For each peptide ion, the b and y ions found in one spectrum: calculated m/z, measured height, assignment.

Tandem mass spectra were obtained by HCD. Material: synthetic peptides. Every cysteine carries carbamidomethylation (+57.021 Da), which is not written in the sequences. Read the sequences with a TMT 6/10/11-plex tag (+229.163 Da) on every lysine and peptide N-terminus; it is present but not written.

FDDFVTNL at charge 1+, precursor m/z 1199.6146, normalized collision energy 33
<pre>
#1 mz[607.29]=1000 b3+
#2 mz[754.36]=580 b4+
#3 mz[853.43]=380 b5+
#4 mz[492.27]=270 b2+
#5 mz[954.48]=130 b6+
#6 mz[377.24]=110 b1+
#7 mz[1068.52]=90 b7+
</pre>

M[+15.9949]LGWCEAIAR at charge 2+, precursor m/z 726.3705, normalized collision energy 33
<pre>
#1 mz[175.12]=1000 y1+
#2 mz[430.28]=726 y4+
#3 mz[719.35]=562 y6+
#4 mz[962.45]=507 y8+
#5 mz[377.21]=438 b1+
#6 mz[1075.54]=425 y9+
#7 mz[1093.50]=205 b7+
#8 mz[733.39]=164 b4+
#9 mz[490.29]=137 b2+
#10 mz[559.32]=137 y5+
#11 mz[905.43]=137 y7+
#12 mz[246.16]=123 y2+
#13 mz[1022.46]=123 b6+
#14 mz[359.24]=82 y3+
#15 mz[547.31]=68 b3+
#16 mz[1277.62]=68 b9+
#17 mz[893.42]=55 b5+
#18 mz[1206.58]=55 b8+
</pre>

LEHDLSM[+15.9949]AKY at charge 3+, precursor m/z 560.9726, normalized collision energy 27
<pre>
#1 mz[362.70]=1000 b4++
#2 mz[610.38]=610 y3+
#3 mz[844.44]=450 y5+
#4 mz[419.24]=430 b5++
#5 mz[462.75]=370 b6++
#6 mz[539.34]=360 y2+
#7 mz[724.38]=300 b4+
#8 mz[757.41]=260 y4+
#9 mz[536.27]=250 b7++
#10 mz[571.79]=170 b8++
#11 mz[609.36]=150 b3+
#12 mz[536.78]=130 y7++
#13 mz[837.47]=130 b5+
#14 mz[305.18]=100 b3++
#15 mz[472.30]=90 b2+
#16 mz[924.50]=90 b6+
#17 mz[422.73]=70 y5++
#18 mz[379.21]=60 y4++
#19 mz[957.53]=60 y6+
#20 mz[1072.55]=40 y7+
#21 mz[182.08]=20 y1+
</pre>

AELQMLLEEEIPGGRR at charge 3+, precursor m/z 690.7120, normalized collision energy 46
<pre>
#1 mz[671.39]=1000 b4+
#2 mz[802.43]=520 b5+
#3 mz[430.25]=490 b2+
#4 mz[543.33]=470 b3+
#5 mz[175.12]=360 y1+
#6 mz[271.66]=190 y5++
#7 mz[542.32]=170 y5+
#8 mz[915.52]=170 b6+
#9 mz[301.21]=110 b1+
#10 mz[328.20]=30 y6++
#11 mz[445.26]=30 y4+
#12 mz[655.40]=30 y6+
#13 mz[1028.60]=30 b7+
#14 mz[331.22]=20 y2+
#15 mz[784.44]=20 y7+
#16 mz[913.48]=20 y8+
#17 mz[1157.64]=20 b8+
#18 mz[1042.53]=10 y9+
#19 mz[1155.61]=10 y10+
</pre>

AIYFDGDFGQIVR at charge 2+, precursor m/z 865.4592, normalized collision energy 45
<pre>
#1 mz[301.21]=1000 b1+
#2 mz[175.12]=480 y1+
#3 mz[414.29]=400 b2+
#4 mz[719.42]=260 y6+
#5 mz[577.35]=220 b3+
#6 mz[1011.50]=130 b7+
#7 mz[274.19]=80 y2+
#8 mz[891.47]=80 y8+
#9 mz[839.45]=70 b5+
#10 mz[724.42]=50 b4+
#11 mz[446.24]=40 y8++
#12 mz[572.35]=40 y5+
#13 mz[387.27]=30 y3+
#14 mz[896.47]=20 b6+
#15 mz[515.33]=10 y4+
</pre>

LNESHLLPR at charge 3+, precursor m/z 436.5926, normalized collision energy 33
<pre>
#1 mz[498.34]=1000 y4+
#2 mz[673.37]=610 b4+
#3 mz[385.26]=540 y3+
#4 mz[586.34]=490 b3+
#5 mz[318.20]=340 y5++
#6 mz[405.72]=340 b5++
#7 mz[272.17]=270 y2+
#8 mz[457.30]=270 b2+
#9 mz[175.12]=190 y1+
#10 mz[635.40]=190 y5+
#11 mz[361.72]=140 y6++
#12 mz[343.25]=110 b1+
#13 mz[462.26]=90 b6++
#14 mz[810.43]=60 b5+
#15 mz[722.43]=50 y6+
#16 mz[483.26]=30 y8++
#17 mz[518.80]=20 b7++
#18 mz[965.52]=20 y8+
#19 mz[851.47]=10 y7+
</pre>

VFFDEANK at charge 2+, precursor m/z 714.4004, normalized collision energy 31
<pre>
#1 mz[329.24]=1000 b1+
#2 mz[690.40]=700 y4+
#3 mz[738.40]=650 b4+
#4 mz[476.31]=490 b2+
#5 mz[1099.56]=390 y7+
#6 mz[561.36]=380 y3+
#7 mz[805.43]=380 y5+
#8 mz[952.49]=330 y6+
#9 mz[490.32]=240 y2+
#10 mz[376.28]=230 y1+
#11 mz[867.45]=230 b5+
#12 mz[623.38]=130 b3+
#13 mz[938.48]=110 b6+
#14 mz[1052.53]=110 b7+
</pre>

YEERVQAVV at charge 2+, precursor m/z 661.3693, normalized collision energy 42
<pre>
#1 mz[522.28]=1000 b2+
#2 mz[404.21]=792 b4++
#3 mz[393.23]=736 b1+
#4 mz[517.78]=722 b6++
#5 mz[651.32]=611 b3+
#6 mz[800.46]=458 y7+
#7 mz[553.30]=361 b7++
#8 mz[671.42]=361 y6+
#9 mz[217.15]=278 y2+
#10 mz[118.09]=167 y1+
#11 mz[929.51]=167 y8+
#12 mz[602.83]=153 b8++
#13 mz[453.75]=139 b5++
#14 mz[906.49]=83 b5+
#15 mz[1034.55]=42 b6+
#16 mz[416.25]=28 y4+
</pre>

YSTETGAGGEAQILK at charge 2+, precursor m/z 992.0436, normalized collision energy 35
<pre>
#1 mz[376.28]=1000 y1+
#2 mz[489.36]=520 y2+
#3 mz[1381.64]=420 b12+
#4 mz[710.36]=410 b4+
#5 mz[1182.55]=360 b10+
#6 mz[393.23]=300 b1+
#7 mz[939.46]=280 b7+
#8 mz[1044.63]=250 y8+
#9 mz[1172.68]=250 y10+
#10 mz[602.44]=240 y3+
#11 mz[801.54]=240 y5+
#12 mz[1253.58]=240 b11+
#13 mz[480.27]=220 b2+
#14 mz[811.40]=200 b5+
#15 mz[1273.73]=190 y11+
#16 mz[996.48]=180 b8+
#17 mz[868.42]=170 b6+
#18 mz[730.50]=160 y4+
#19 mz[1053.51]=140 b9+
#20 mz[1494.73]=140 b13+
#21 mz[1607.81]=140 b14+
#22 mz[1590.85]=130 y14+
#23 mz[581.31]=120 b3+
#24 mz[987.60]=120 y7+
#25 mz[1115.66]=80 y9+
#26 mz[1503.82]=80 y13+
#27 mz[1402.77]=70 y12+
</pre>

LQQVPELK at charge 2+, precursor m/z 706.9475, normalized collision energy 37
<pre>
#1 mz[715.46]=1000 y4+
#2 mz[599.37]=690 b3+
#3 mz[471.31]=310 b2+
#4 mz[343.25]=280 b1+
#5 mz[376.28]=220 y1+
#6 mz[489.36]=220 y2+
#7 mz[814.52]=140 y5+
#8 mz[924.54]=90 b6+
#9 mz[1070.64]=60 y7+
#10 mz[942.58]=50 y6+
#11 mz[618.40]=40 y3+
#12 mz[1037.62]=40 b7+
</pre>

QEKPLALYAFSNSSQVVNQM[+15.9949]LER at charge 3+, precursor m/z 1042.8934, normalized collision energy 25
<pre>
#1 mz[736.95]=1000 b9++
#2 mz[810.48]=849 b10++
#3 mz[1161.15]=849 b17++
#4 mz[1111.61]=727 b16++
#5 mz[701.43]=636 b8++
#6 mz[806.38]=606 y6+
#7 mz[905.45]=606 y7+
#8 mz[954.54]=576 b13++
#9 mz[854.00]=515 b11++
#10 mz[619.90]=485 b7++
#11 mz[1062.08]=485 b15++
#12 mz[911.02]=394 b12++
#13 mz[1004.52]=364 y8+
#14 mz[1219.61]=364 y10+
#15 mz[563.36]=242 b6++
#16 mz[998.05]=242 b14++
#17 mz[1306.64]=242 y11+
#18 mz[1507.72]=242 y13+
#19 mz[175.12]=212 y1+
#20 mz[1132.58]=212 y9+
#21 mz[1218.17]=212 b18++
#22 mz[692.34]=182 y5+
#23 mz[564.28]=151 y4+
#24 mz[1420.68]=151 y12+
#25 mz[304.16]=121 y2+
#26 mz[422.77]=121 b3++
#27 mz[1282.20]=121 b19++
#28 mz[1476.78]=121 b22++
#29 mz[1654.79]=121 y14+
#30 mz[417.25]=91 y3+
#31 mz[527.84]=91 b5++
#32 mz[710.85]=91 y12++
#33 mz[827.90]=91 y14++
#34 mz[1238.79]=91 b7+
#35 mz[1355.72]=91 b20++
#36 mz[1401.85]=91 b8+
#37 mz[610.31]=61 y10++
</pre>

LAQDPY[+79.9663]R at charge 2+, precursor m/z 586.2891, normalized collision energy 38
<pre>
#1 mz[515.20]=1000 y3+
#2 mz[657.38]=740 b4+
#3 mz[175.12]=250 y1+
#4 mz[343.25]=130 b1+
#5 mz[414.29]=80 b2+
#6 mz[542.35]=80 b3+
#7 mz[829.32]=70 y6+
#8 mz[754.43]=30 b5+
#9 mz[418.15]=20 y2+
#10 mz[630.23]=10 y4+
</pre>

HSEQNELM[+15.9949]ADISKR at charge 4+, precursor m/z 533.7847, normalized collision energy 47
<pre>
#1 mz[367.23]=1000 b1+
#2 mz[366.75]=970 y4++
#3 mz[454.26]=430 b2+
#4 mz[583.30]=400 b3+
#5 mz[175.12]=360 y1+
#6 mz[184.12]=350 b1++
#7 mz[459.78]=230 y6++
#8 mz[227.63]=200 b2++
#9 mz[356.18]=170 b4++
#10 mz[292.16]=160 b3++
#11 mz[424.26]=130 y5++
#12 mz[711.36]=90 b4+
#13 mz[266.69]=70 y2++
#14 mz[310.21]=70 y3++
#15 mz[413.21]=70 b5++
#16 mz[533.30]=50 y7++
#17 mz[732.49]=50 y4+
#18 mz[825.41]=50 b5+
#19 mz[847.52]=40 y5+
#20 mz[619.41]=30 y3+
#21 mz[918.56]=30 y6+
#22 mz[477.73]=20 b6++
#23 mz[589.84]=20 y8++
#24 mz[954.45]=20 b6+
#25 mz[532.38]=10 y2+
</pre>

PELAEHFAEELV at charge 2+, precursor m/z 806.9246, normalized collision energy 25
<pre>
#1 mz[691.84]=1000 b10++
#2 mz[748.39]=550 b11++
#3 mz[627.32]=280 b9++
#4 mz[562.80]=150 b8++
#5 mz[453.75]=110 b6++
#6 mz[527.28]=110 b7++
#7 mz[769.43]=70 b5+
#8 mz[906.49]=70 b6+
#9 mz[1053.56]=30 b7+
#10 mz[231.17]=20 y2+
#11 mz[640.39]=20 b4+
#12 mz[707.36]=20 y6+
#13 mz[844.42]=20 y7+
#14 mz[1124.59]=20 b8+
#15 mz[560.29]=10 y5+
#16 mz[973.46]=10 y8+
#17 mz[1253.64]=10 b9+
</pre>